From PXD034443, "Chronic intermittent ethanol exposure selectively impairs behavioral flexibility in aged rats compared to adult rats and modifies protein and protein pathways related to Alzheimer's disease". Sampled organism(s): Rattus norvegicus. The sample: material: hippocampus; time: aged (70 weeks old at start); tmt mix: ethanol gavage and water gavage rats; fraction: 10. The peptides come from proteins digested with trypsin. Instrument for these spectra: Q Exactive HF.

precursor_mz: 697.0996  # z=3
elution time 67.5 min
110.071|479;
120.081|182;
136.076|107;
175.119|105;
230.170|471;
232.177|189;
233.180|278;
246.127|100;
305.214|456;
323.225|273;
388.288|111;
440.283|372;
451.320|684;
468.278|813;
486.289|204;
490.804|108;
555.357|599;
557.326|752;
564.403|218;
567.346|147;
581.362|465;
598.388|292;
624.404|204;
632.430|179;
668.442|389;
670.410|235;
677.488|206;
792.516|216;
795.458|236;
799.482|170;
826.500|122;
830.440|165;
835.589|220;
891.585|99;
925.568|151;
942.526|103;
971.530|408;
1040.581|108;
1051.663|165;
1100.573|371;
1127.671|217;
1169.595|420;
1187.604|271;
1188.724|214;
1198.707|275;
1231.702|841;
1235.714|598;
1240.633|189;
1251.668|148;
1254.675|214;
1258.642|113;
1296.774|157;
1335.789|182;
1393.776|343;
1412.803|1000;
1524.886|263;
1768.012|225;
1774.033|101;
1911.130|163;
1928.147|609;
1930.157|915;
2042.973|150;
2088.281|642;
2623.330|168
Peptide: (tmtpro)-NK(tmtpro)EFAVDIIK(tmtpro) - near certain
Mods: a TMTpro tag on the N-terminus, a TMTpro tag on K2 and a TMTpro tag on K10
Elemental formula: C78[13C]21H164N16[15N]6O25
Calculated mass: 2088.2765 Da
Explained intensity: 19%
Bonds covered: 7 of 9
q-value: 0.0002
Protein match: inorganic diphosphatase (Ppa1, Q499R7)
Neutral mass: 2088.277 Da
What each peak is:
110.071|479 "unassigned";
120.081|182 "imm F";
136.076|107 "unassigned";
175.119|105 "unassigned";
230.170|471 "unassigned";
232.177|189 "unassigned";
233.180|278 "unassigned";
246.127|100 "unassigned";
305.214|456 "intact tag";
323.225|273 "unassigned";
388.288|111 "unassigned";
440.283|372 "unassigned";
451.320|684 "y1";
468.278|813 "unassigned";
486.289|204 "unassigned";
490.804|108 "b3^2";
555.357|599 "unassigned";
557.326|752 "unassigned";
564.403|218 "y2";
567.346|147 "unassigned";
581.362|465 "unassigned";
598.388|292 "unassigned";
624.404|204 "unassigned";
632.430|179 "unassigned";
668.442|389 "unassigned";
670.410|235 "unassigned";
677.488|206 "y3";
792.516|216 "y4";
795.458|236 "unassigned";
799.482|170 "unassigned";
826.500|122 "unassigned";
830.440|165 "unassigned";
835.589|220 "unassigned";
891.585|99 "y5";
925.568|151 "unassigned";
942.526|103 "unassigned";
971.530|408 "unassigned";
1040.581|108 "unassigned";
1051.663|165 "unassigned";
1100.573|371 "unassigned";
1127.671|217 "b4";
1169.595|420 "unassigned";
1187.604|271 "unassigned";
1188.724|214 "unassigned";
1198.707|275 "b5";
1231.702|841 "unassigned";
1235.714|598 "unassigned";
1240.633|189 "unassigned";
1251.668|148 "unassigned";
1254.675|214 "unassigned";
1258.642|113 "unassigned";
1296.774|157 "unassigned";
1335.789|182 "unassigned";
1393.776|343 "unassigned";
1412.803|1000 "b7";
1524.886|263 "unassigned";
1768.012|225 "unassigned";
1774.033|101 "unassigned";
1911.130|163 "unassigned";
1928.147|609 "unassigned";
1930.157|915 "unassigned";
2042.973|150 "unassigned";
2088.281|642 "unassigned";
2623.330|168 "unassigned"